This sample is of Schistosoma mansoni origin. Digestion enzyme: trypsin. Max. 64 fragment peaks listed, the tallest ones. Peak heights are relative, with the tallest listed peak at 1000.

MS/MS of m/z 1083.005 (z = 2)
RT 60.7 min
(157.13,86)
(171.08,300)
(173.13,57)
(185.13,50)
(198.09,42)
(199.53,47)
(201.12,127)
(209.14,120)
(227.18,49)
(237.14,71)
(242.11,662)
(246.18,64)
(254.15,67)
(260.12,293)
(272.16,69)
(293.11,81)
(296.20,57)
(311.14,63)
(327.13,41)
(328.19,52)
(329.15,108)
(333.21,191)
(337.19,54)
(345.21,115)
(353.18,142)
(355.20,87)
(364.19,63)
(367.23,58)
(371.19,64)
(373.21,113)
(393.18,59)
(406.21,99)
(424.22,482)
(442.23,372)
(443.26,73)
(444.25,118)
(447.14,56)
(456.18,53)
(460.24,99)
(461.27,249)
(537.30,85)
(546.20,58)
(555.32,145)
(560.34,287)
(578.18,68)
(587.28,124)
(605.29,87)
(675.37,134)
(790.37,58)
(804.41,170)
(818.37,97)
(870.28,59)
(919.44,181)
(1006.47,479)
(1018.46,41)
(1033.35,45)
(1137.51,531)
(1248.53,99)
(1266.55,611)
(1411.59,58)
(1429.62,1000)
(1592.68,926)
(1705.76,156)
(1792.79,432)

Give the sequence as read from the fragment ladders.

Given a precursor m/z of 1083.005 and a charge of 2+, the neutral mass equals 2163.995 Da.

y series | from C-terminus | start H2O + H+ (19.018):
y2 246.18: +227.16 = maybe K + V; order not shown
y3 333.21: +87.03 = S
y4 461.27: +128.06 = Q
y5 560.34: +99.07 = V
y6 675.37: +115.03 = D
y7 804.41: +129.04 = E
y8 919.44: +115.03 = D
y9 1006.47: +87.03 = S
y10 1137.51: +131.04 = M
y11 1266.55: +129.04 = E
y12 1429.62: +163.07 = Y
y13 1592.68: +163.06 = Y
y14 1705.76: +113.08 = L/I
y15 1792.79: +87.03 = S
From the last y ion up to MH+: 372.21 = an unresolved gap

b ions: N-terminus first, starting mass one proton (1.007):
b? 260.12: +259.11 = maybe C(+57.02) + V, or M + Q; order not shown
b? 373.21: +113.09 = L/I
b? 460.24: +87.03 = S

Partial sequence: {259.11}LSLYYEMSDEDVQS{227.16}. Leu and Ile weigh the same, so both are written L.

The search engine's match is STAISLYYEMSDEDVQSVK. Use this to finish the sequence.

259.11 Da is STA, whose residues add up to 259.117.
227.16 Da is VK, whose residues add up to 227.163.
Peptide mass: 2163.988 Da (calculated).

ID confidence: 99%
Peak identities: 157.13 [internal AI-28]; 171.08 [b2-18]; 173.13 [internal IS-28]; 185.13 [internal AI]; 201.12 [internal IS]; 242.11 [b3-18]; 246.18 [y2]; 254.15 [internal AIS-18]; 260.12 [b3]; 272.16 [internal AIS]; 293.11 [internal YE]; 327.13 [internal YY]; 333.21 [y3]; 345.21 [a4]; 355.20 [b4-18]; 364.19 [internal SLY]; 373.21 [b4]; 442.23 [b5-18]; 443.26 [y4-18]; 444.25 [y4-17]; 447.14 [internal SDED]; 456.18 [internal YYE]; 460.24 [b5]; 461.27 [y4]; 555.32 [b6-18]; 560.34 [y5]; 675.37 [y6]; 804.41 [y7]; 919.44 [y8]; 1006.47 [y9]; 1137.51 [y10]; 1248.53 [y11-18]; 1266.55 [y11]; 1429.62 [y12]; 1592.68 [y13]; 1705.76 [y14]; 1792.79 [y15]